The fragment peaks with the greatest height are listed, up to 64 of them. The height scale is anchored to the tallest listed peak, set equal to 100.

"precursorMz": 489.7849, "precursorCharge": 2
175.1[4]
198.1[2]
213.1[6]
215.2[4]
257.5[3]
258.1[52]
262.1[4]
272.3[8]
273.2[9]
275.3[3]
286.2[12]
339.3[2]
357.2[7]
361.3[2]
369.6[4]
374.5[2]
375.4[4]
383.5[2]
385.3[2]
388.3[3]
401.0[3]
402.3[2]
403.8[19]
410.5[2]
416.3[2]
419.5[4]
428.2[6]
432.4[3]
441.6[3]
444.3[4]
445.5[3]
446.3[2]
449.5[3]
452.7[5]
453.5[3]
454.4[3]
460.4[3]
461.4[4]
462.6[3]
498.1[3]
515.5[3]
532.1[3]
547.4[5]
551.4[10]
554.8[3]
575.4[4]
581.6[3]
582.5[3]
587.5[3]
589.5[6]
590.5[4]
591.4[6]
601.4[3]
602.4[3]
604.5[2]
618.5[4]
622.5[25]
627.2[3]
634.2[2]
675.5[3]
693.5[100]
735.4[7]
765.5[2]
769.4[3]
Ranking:
1) (+57.02)-DIAAYIKK (55%)
2) D(+57.02)IAAYIKK (20%)
Peak assignments (first sequence): 258.1: a2, 275.3: y2, 286.2: b2, 357.2: b3, 388.3: y3, 403.8: y7^2+, 428.2: b4, 551.4: y4, 591.4: b5, 622.5: y5, 693.5: y6

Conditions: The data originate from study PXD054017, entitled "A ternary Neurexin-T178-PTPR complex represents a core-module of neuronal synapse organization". Species in the dataset: Mus musculus and Rattus norvegicus. Recorded for this sample: material: brain membrane fraction; treatment: affinity purification with anti-NRX1A; method: Orbitrap Elite, CID top10. Proteolysis: trypsin. Fragment m/z values are accurate only to about 0.5.